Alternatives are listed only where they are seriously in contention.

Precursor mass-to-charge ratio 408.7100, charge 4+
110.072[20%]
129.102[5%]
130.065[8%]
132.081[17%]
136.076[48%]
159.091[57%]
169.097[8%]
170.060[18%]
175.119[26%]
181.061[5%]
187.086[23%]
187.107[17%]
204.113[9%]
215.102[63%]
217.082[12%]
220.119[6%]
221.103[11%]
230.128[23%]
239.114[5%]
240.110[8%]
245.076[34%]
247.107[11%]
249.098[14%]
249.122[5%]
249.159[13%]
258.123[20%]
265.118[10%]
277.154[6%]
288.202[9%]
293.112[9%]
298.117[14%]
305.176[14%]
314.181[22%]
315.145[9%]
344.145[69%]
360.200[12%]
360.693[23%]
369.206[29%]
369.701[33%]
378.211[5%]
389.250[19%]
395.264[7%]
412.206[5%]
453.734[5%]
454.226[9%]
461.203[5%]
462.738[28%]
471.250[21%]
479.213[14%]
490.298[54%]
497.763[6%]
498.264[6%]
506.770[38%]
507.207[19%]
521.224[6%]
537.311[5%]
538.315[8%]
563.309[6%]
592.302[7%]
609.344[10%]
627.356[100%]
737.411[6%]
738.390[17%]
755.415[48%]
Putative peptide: VDEYLAWQHTTLR
Estimated probability: 99%
Modifications: none | Elemental formula: C74H110N20O22 | Matched intensity: 80% | From protein: Glutathione S-transferase theta-1 (GSTT1, P30711) | Position in protein: 95-107 | Order taken from the database: V1-D2
Ions assigned:
110.072[20%] imm(H)
129.102[5%] unassigned
130.065[8%] unassigned
132.081[17%] unassigned
136.076[48%] imm(Y)
159.091[57%] imm(W)
169.097[8%] unassigned
170.060[18%] unassigned
175.119[26%] y1
181.061[5%] unassigned
187.086[23%] unassigned
187.107[17%] a2
204.113[9%] unassigned
215.102[63%] b2
217.082[12%] internal-DE-CO
220.119[6%] unassigned
221.103[11%] internal-HT-H2O
230.128[23%] internal-AW-CO
239.114[5%] internal-HT
240.110[8%] unassigned
245.076[34%] internal-DE
247.107[11%] unassigned
249.098[14%] unassigned
249.122[5%] unassigned
249.159[13%] internal-YL-CO
258.123[20%] internal-AW
265.118[10%] internal-EY-CO
277.154[6%] internal-YL
288.202[9%] y2
293.112[9%] internal-EY
298.117[14%] unassigned
305.176[14%] y5-H2O++
314.181[22%] y5++
315.145[9%] internal-WQ
344.145[69%] b3
360.200[12%] unassigned
360.693[23%] unassigned
369.206[29%] y6-H2O++
369.701[33%] y6-NH3++
378.211[5%] y6++
389.250[19%] y3
395.264[7%] unassigned
412.206[5%] unassigned
453.734[5%] unassigned
454.226[9%] unassigned
461.203[5%] unassigned
462.738[28%] y7-NH3++
471.250[21%] y7++
479.213[14%] a4
490.298[54%] y4
497.763[6%] y8-H2O++
498.264[6%] y8-H2O++ iso1
506.770[38%] y8++
507.207[19%] b4
521.224[6%] internal-DEYL
537.311[5%] unassigned
538.315[8%] unassigned
563.309[6%] y9++
592.302[7%] unassigned
609.344[10%] y5-H2O
627.356[100%] y5
737.411[6%] y6-H2O
738.390[17%] y6-NH3
755.415[48%] y6

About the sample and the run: This sample is of Homo sapiens origin. Proteolytic enzyme: trypsin. Precursor fragmentation: HCD.